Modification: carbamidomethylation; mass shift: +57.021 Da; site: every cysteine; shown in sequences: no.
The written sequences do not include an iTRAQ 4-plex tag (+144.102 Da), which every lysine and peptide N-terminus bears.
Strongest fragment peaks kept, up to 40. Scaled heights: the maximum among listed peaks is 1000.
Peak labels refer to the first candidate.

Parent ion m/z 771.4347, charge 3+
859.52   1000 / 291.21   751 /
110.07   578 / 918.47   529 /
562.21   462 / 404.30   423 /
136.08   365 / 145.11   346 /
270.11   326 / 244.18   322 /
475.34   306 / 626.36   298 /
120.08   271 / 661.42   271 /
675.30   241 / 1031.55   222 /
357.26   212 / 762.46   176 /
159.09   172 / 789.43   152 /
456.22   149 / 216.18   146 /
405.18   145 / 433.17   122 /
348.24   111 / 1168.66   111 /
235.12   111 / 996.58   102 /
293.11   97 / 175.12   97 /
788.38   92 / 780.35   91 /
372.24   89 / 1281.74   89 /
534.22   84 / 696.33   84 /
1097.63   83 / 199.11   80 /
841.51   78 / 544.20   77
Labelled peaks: 859.52 y6, 291.21 y1, 110.07 Imm-H, 918.47 b7, 562.21 internal PGDYE, 404.30 y2, 136.08 Imm-Y, 145.11 cleaved tag, 270.11 internal PGD, 244.18 b1, 475.34 y3, 626.36 b5, 661.42 y4, 675.30 internal PGDYEI, 1031.55 b8, 357.26 b2, 762.46 y5, 159.09 Imm-W, 789.43 b6, 456.22 internal PTWA, 216.18 a1, 433.17 internal PGDY, 1168.66 y9, 235.12 internal HP, 996.58 y7, 293.11 internal YE, 1281.74 y10, 1097.63 y8, 199.11 internal PT, 841.51 y6-H2O
Rank 1: VLPGDYEILATHPTWALK [0.99]
PTMs: only the fixed ones
Chemical formula: C104[13C]6H170N24[15N]2O28
Theoretical neutral mass: 2311.2820 Da
Mass error: +0.1 ppm
Cleavages seen: 15 of 17
Protein match: BOS complex subunit NOMO1 (Nomo1, Q6GQT9)
Protein's organism: Mus musculus
Precursor neutral mass: 2311.282 Da
Residues the ladder does not order: P3-D5

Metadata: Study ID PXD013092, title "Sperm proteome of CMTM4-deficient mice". The sample was obtained from Mus musculus. Experimental condition: material: sperm; itraq mix: Cmtm4 knockout and wild type. Enzyme: trypsin. Measured on Q Exactive.